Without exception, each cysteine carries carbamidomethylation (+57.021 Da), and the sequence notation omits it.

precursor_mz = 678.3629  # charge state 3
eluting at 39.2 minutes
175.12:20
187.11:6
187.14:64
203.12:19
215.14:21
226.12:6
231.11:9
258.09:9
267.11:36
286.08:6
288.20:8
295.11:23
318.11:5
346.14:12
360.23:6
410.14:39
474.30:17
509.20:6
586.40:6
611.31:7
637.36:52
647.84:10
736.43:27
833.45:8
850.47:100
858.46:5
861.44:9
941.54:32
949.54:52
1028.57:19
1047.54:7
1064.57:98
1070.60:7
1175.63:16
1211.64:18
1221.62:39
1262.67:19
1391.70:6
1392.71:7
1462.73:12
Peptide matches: {"TIVSGIAESFSPEEIIGKR": "very strong, 99%"}
PTMs: none
Chemical formula: C90H149N23O30
Precursor error: -8.5 ppm
Source protein: Methionine--tRNA ligase (metG, A5FLM7)
Neutral mass: 2032.067 Da
Order taken from the database: T1-I2, V3-I6, P12-E14, G17-K18
Matched peaks: y(1) at 175.12; a(2) at 187.14; b(2) at 215.14; y(3) at 360.23; y(5) at 586.40; y(8) at 941.54; y(9) at 1028.57; y(10) at 1175.63; y(11) at 1262.67; y(12) at 1391.70; y(12) iso1 at 1392.71; y(13) at 1462.73

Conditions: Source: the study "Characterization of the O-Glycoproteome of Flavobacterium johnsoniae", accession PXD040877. Organism(s): Flavobacterium johnsoniae UW101. Sample conditions: strain: UW101; material: soluble fraction; extract: SDS-PAGE gel bands, trypsin digest. Digestion protease: trypsin. Instrument for these spectra: Orbitrap Fusion Lumos.